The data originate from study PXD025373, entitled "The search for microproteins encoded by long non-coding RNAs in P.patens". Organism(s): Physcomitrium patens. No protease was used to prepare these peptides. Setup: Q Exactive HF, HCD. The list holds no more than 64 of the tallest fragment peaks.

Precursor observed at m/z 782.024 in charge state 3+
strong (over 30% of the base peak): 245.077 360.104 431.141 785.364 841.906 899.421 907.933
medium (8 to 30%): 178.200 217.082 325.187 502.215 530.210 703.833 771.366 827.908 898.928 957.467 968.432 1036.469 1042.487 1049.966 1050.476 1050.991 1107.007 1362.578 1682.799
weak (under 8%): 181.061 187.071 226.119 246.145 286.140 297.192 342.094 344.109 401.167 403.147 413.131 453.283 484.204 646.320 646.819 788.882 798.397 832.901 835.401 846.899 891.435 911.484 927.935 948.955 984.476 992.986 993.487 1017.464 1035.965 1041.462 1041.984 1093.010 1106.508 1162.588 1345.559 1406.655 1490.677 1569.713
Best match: DEDAVPAGVKTEDINHEDYLN (0.99)
PTMs: none
Elemental formula: C99H150N26O40
Intensity explained: 68%
Cleavages seen: 10 of 20
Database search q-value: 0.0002
Source protein: Plastocyanin, chloroplastic (PETE, Q9SXW9)
Marked peaks: y2 (246.145), y8 (1017.464), y11 (1362.578), y12 (1490.677), y16 2+ (907.933), y17 2+ (957.467), y18 2+ (992.986), b2 (245.077), b3 (360.104), b4 (431.141), b5 (530.210), b18 2+ (968.432), b19 2+ (1049.966), b20 2+ (1106.508), y11-NH3 (1345.559), y16-H2O 2+ (898.928), y16-NH3 2+ (899.421), y17-NH3 2+ (948.955), y18-NH3 2+ (984.476), y19-NH3 2+ (1041.984), b3-H2O (342.094), b4-H2O (413.131), a2 (217.082), a4 (403.147), a5 (502.215), int DA (187.071), int PAG (226.119), int DAV (286.140), int VPAG (325.187), int PAGVK (453.283), y18 2+ 13C (993.487), y19-NH3 2+ 13C (1042.487), b19 2+ 13C (1050.476), b20 2+ 13C (1107.007)